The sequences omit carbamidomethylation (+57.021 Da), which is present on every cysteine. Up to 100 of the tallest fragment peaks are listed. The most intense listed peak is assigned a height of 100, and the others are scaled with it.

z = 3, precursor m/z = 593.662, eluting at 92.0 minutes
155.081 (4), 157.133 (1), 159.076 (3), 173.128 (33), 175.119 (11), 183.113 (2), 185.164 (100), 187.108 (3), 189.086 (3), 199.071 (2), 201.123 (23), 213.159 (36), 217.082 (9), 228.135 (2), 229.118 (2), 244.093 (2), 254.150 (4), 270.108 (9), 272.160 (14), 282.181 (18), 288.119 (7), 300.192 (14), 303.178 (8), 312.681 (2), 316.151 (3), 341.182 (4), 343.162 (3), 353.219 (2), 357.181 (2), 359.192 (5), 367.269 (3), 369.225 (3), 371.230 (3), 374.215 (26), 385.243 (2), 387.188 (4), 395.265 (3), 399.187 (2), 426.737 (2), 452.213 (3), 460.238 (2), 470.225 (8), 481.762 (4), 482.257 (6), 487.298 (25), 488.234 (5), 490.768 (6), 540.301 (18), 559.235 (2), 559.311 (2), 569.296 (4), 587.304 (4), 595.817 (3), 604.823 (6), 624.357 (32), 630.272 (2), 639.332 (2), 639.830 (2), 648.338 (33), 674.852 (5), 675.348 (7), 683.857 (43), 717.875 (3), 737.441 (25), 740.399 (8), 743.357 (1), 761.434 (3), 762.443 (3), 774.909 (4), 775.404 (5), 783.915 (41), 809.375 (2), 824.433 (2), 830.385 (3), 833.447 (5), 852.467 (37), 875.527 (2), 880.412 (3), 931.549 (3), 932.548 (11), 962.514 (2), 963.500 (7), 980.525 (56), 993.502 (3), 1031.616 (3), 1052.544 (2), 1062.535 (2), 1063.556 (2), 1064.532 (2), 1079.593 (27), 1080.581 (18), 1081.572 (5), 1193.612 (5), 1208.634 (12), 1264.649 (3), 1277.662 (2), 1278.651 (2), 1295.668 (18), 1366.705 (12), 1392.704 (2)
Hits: {"LVSLASEVQDLHLAQR": "secure"}
Mods: none; Chemical formula: C77H131N23O25; Intensity explained: 86%; Backbone bonds with an ion: 15 of 15; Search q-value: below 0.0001; Protein match: Membrane-bound acylglycerophosphatidylinositol O-acyltransferase MBOAT7 (MBOAT7, Q96N66); Species: Homo sapiens; Neutral mass: 1777.964 Da
Fragment assignments: 185.164 -> a2, 980.525 -> y8, 683.857 -> y12++, 783.915 -> y14++, 852.467 -> y7, 213.159 -> b2, 173.128 -> SL-CO internal, 648.338 -> y11++, 624.357 -> y5, 1079.593 -> y9, 374.215 -> y3, 737.441 -> y6, 487.298 -> y4, 201.123 -> SL internal, 1295.668 -> y11, 540.301 -> y9++, 282.181 -> b3-H2O, 272.160 -> SLA internal, 300.192 -> b3, 1208.634 -> y10, 1366.705 -> y12, 175.119 -> y1, 217.082 -> SE internal, 270.108 -> ASE-H2O internal, 740.399 -> y13++, 303.178 -> y2, 675.348 -> y12-NH3++, 288.119 -> ASE internal, 963.500 -> y8-NH3, 604.823 -> y10++, 490.768 -> y8++, 482.257 -> y8-NH3++, 775.404 -> y14-NH3++, 359.192 -> SLAS internal, 833.447 -> y15++, 674.852 -> y12-H2O++, 387.188 -> ASEV internal, 481.762 -> y8-H2O++, 254.150 -> SLA-H2O internal, 774.909 -> y14-H2O++, 316.151 -> SEV internal, 595.817 -> y10-H2O++, 395.265 -> b4-H2O, 369.225 -> y6++, 343.162 -> VQD internal, 159.076 -> AS internal, 371.230 -> VSLA internal, 189.086 -> SE-CO internal, 187.108 -> VS internal, 639.830 -> y11-NH3++, 228.135 -> VQ internal, 229.118 -> EV internal, 639.332 -> y11-H2O++, 312.681 -> y5++, 1278.651 -> y11-NH3, 183.113 -> SL-H2O internal, 1277.662 -> y11-H2O, 426.737 -> y7++, 962.514 -> y8-H2O, 244.093 -> QD internal, 199.071 -> SE-H2O internal

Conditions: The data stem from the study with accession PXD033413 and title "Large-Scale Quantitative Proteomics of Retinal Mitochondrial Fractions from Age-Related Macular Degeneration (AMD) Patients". The sample was obtained from Homo sapiens. Sample conditions: material: retinal pigment epithelium, organelle-enriched fraction; clinical group: early AMD (Minnesota Grading System stage 2). Proteolysis was carried out with trypsin. The experiment used Orbitrap Fusion Lumos as its mass spectrometer.